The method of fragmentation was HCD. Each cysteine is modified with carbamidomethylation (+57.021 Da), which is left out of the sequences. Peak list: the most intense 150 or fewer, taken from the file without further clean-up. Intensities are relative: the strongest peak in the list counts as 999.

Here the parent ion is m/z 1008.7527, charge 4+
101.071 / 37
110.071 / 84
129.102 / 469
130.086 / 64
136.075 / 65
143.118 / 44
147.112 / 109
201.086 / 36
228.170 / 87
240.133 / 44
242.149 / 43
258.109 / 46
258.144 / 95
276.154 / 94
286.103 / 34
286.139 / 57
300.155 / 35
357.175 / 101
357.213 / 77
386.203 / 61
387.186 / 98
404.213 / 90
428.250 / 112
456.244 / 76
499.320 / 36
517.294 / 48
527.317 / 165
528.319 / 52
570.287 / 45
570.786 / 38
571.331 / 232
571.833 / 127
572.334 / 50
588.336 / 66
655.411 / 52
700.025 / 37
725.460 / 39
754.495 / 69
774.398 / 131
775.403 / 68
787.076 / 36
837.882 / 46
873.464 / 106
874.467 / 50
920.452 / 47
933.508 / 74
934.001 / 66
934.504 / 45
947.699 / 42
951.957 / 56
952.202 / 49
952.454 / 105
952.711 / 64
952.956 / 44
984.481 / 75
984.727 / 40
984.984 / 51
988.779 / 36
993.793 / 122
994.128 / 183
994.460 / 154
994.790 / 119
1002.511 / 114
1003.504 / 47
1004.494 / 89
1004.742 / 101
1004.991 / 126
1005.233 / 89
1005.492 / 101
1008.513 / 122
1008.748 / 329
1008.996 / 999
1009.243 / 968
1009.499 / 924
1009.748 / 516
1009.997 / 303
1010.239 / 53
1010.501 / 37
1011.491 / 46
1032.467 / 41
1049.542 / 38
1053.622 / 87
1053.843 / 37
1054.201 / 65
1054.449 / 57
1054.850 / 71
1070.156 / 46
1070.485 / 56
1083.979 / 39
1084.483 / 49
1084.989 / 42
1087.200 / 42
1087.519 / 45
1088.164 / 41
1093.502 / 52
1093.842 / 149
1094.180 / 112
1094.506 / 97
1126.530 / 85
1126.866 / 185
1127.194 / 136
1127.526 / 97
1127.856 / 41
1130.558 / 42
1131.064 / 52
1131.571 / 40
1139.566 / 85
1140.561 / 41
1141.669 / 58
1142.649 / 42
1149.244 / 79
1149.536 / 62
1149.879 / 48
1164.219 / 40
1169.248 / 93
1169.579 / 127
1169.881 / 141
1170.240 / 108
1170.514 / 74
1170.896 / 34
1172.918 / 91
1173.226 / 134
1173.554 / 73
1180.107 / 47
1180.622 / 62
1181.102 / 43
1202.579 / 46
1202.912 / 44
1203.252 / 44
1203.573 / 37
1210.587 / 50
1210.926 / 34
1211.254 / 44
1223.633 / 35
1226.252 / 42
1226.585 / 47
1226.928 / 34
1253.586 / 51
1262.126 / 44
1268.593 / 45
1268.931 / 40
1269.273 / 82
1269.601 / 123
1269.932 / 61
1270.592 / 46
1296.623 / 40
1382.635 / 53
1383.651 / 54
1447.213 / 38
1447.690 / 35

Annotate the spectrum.
- y1, 147.11
- y2, 276.15
- y3, 404.21
- y4, 517.29
- y5, 588.34
- y7, 774.40
- y8, 873.46
- y9, 1002.51
- y10, 1139.57
- y10(2+), 570.29
- y11, 1268.59
- y12, 1382.64
- y18(2+), 1083.98
- y25(3+), 993.79
- y28(3+), 1093.50
- y29(3+), 1126.53
- y33(4+), 951.96
- b2, 228.17
- b3, 357.21
- b4, 428.25
- b5, 527.32
- b6, 655.41
- b10, 1053.62
- b17(2+), 933.51
- b21(2+), 1180.11
- b21(3+), 787.08
- b25(2+), 1447.21
- b27(3+), 1053.84
- y1-18, 129.10
- y1-17, 130.09
- y2-18, 258.14
- y3-18, 386.20
- y3-17, 387.19
- a5, 499.32
- precursor-17(4+), 1004.49
- precursor(4+), 1008.75
- internal EA, 201.09
- internal IQ, 242.15
- internal QE, 258.11
- internal EVG, 286.14
- internal EAV, 300.16
- internal IDAG, 357.18
- Imm-Q, 101.07
- Imm-H, 110.07
- Imm-Y, 136.08
- b5 M+1, 528.32
- y10(2+) M+1, 570.79
- y7 M+1, 775.40
- y8 M+1, 874.47
- b17(2+) M+1, 934.00
- b17(2+) M+2, 934.50
- y33(4+) M+1, 952.20
- y33(4+) M+2, 952.45
- y33(4+) M+3, 952.71
- y25(3+) M+1, 994.13
- y25(3+) M+2, 994.46
- y25(3+) M+3, 994.79
- precursor-17(4+) M+1, 1004.74
- precursor-17(4+) M+2, 1004.99
- precursor-17(4+) M+3, 1005.23
- precursor(4+) M+1, 1009.00
- precursor(4+) M+2, 1009.24
- precursor(4+) M+3, 1009.50
- y18(2+) M+1, 1084.48
- y18(2+) M+2, 1084.99
- y28(3+) M+1, 1093.84
- y28(3+) M+2, 1094.18
- y28(3+) M+3, 1094.51
- y29(3+) M+1, 1126.87
- y29(3+) M+2, 1127.19
- y29(3+) M+3, 1127.53
- y10 M+1, 1140.56
- y12 M+1, 1383.65

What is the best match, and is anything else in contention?
VKEAVKVAIDAGYRHIDCAYVYQNEHEVGEAIQEK
Probability: 99%